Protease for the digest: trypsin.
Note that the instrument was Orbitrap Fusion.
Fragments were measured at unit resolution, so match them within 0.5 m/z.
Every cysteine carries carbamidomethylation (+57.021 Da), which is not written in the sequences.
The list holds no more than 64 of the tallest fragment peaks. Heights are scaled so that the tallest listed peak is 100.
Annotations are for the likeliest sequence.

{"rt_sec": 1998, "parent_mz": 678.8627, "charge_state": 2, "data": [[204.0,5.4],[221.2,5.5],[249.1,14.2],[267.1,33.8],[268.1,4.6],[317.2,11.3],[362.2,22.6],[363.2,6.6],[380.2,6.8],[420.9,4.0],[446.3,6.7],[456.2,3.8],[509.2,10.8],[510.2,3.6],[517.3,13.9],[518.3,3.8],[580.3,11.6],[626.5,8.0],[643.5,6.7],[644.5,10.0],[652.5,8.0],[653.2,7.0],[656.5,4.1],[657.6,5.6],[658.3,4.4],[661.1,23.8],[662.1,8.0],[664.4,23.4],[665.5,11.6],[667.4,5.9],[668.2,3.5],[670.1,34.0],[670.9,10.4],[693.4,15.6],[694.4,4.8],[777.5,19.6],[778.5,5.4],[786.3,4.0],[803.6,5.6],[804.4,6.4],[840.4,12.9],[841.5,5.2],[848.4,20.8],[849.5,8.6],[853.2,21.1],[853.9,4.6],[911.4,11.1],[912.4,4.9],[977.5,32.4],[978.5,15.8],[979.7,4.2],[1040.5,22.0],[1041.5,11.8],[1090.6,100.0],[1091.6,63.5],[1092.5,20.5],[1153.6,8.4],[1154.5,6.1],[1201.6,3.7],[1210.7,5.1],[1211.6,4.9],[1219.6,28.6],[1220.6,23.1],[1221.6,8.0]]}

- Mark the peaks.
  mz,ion
204.0,y2
317.2,y3
446.3,y4
517.3,y5
664.4,y6
777.5,y7
848.4,y8
977.5,y9
1090.6,y10
1219.6,y11
267.1,b2
380.2,b3
509.2,b4
580.3,b5
693.4,b6
840.4,b7
911.4,b8
1040.5,b9
1153.6,b10
1210.7,b11
1201.6,y11-H2O
249.1,b2-H2O
362.2,b3-H2O
670.1,precursor-H2O²⁺
510.2,b4 13C
518.3,y5 13C
665.5,y6 13C
694.4,b6 13C
778.5,y7 13C
841.5,b7 13C
849.5,y8 13C
912.4,b8 13C
978.5,y9 13C
1041.5,b9 13C
1091.6,y10 13C
1154.5,b10 13C
1211.6,b11 13C
1220.6,y11 13C

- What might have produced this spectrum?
  1. HELEALFAELGK, confident, 99%